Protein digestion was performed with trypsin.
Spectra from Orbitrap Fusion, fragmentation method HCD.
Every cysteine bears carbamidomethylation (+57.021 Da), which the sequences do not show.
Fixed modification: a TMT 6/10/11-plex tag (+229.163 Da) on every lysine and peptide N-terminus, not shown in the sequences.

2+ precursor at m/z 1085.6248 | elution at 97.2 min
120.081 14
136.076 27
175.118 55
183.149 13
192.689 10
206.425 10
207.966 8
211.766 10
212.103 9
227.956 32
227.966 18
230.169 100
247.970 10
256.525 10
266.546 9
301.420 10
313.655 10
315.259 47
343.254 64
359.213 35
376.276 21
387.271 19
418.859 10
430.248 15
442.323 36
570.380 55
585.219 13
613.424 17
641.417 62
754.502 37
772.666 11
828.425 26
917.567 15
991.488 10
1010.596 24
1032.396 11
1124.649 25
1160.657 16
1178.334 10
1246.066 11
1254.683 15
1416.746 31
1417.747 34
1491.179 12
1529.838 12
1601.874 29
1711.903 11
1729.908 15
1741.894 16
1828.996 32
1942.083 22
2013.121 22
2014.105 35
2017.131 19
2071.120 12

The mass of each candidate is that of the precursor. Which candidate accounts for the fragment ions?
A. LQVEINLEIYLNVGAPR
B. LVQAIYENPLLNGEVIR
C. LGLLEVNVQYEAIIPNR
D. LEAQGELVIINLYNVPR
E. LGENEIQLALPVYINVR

B.

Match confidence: 99%
Ion assignments: imm(Y) = 136.076 | y1 = 175.118 | int(NP) = 212.103 | tag ion = 230.169 | a1 = 315.259 | b1 = 343.254 | y3 = 387.271 | b2 = 442.323 | b3 = 570.380 | a4 = 613.424 | b4 = 641.417 | b5 = 754.502 | b6 = 917.567 | y9 = 1010.596 | y10 = 1124.649 | b8 = 1160.657 | y12 = 1416.746 | y12 iso1 = 1417.747 | y13 = 1529.838 | y15-NH3 = 1711.903